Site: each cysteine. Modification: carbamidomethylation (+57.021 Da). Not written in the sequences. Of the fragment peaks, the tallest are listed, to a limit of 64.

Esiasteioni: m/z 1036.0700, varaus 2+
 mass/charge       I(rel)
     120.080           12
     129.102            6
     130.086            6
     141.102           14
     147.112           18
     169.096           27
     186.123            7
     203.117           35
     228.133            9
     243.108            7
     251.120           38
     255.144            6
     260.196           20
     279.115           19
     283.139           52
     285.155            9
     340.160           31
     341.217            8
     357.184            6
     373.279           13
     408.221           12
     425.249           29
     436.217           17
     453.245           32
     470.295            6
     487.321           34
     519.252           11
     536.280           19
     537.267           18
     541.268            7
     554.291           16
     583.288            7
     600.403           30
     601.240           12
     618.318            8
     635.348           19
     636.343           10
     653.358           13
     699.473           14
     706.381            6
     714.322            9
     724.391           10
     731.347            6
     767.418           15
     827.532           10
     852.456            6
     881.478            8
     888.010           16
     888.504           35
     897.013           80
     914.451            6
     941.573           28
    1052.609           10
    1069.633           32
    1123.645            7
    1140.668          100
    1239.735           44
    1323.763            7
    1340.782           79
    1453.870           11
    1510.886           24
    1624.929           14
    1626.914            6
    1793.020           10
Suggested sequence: FMPANGLTVAQNQVLNLIK (99%)
Mods: none; Chemical formula: C93H155N25O26S; Calculated mass: 2070.1296 Da; Precursor error: -2.0 ppm; From protein: Replication protein A 32 kDa subunit (RPA2, P15927); Protein's organism: Homo sapiens; Observed mass: 2070.125 Da
Peak assignments: 147.112 is y1, 260.196 is y2, 373.279 is y3, 487.321 is y4, 600.403 is y5, 699.473 is y6, 827.532 is y7, 941.573 is y8, 1069.633 is y9, 1140.668 is y10, 1239.735 is y11, 1340.782 is y12, 1453.870 is y13, 1510.886 is y14, 1624.929 is y15, 1793.020 is y17, 897.013 is y17^2, 279.115 is b2, 731.347 is b7, 129.102 is y1-H2O, 130.086 is y1-NH3, 470.295 is y4-NH3, 1052.609 is y9-NH3, 1123.645 is y10-NH3, 1323.763 is y12-NH3, 888.010 is y17-H2O^2, 888.504 is y17-NH3^2, 601.240 is b6-NH3, 714.322 is b7-NH3, 251.120 is a2, 141.102 is int(PA-CO), 169.096 is int(PA), 228.133 is int(QV), 243.108 is int(QN), 283.139 is int(PAN), 285.155 is int(NGL), 340.160 is int(PANG), 341.217 is int(QVL), 453.245 is int(PANGL), 554.291 is int(PANGLT), 120.080 is imm. F

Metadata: The specimen is from Homo sapiens. Recorded for this sample: material: cultured cells; method: SILAC triplex (light, medium, heavy), Q Exactive HCD DDA; mixed cell types: embryonic stem cells, embryonic stem cell-derived MSC, bone marrow-derived MSC; extract: cytosolic protein fraction; fraction: 12. Fragmentation: HCD.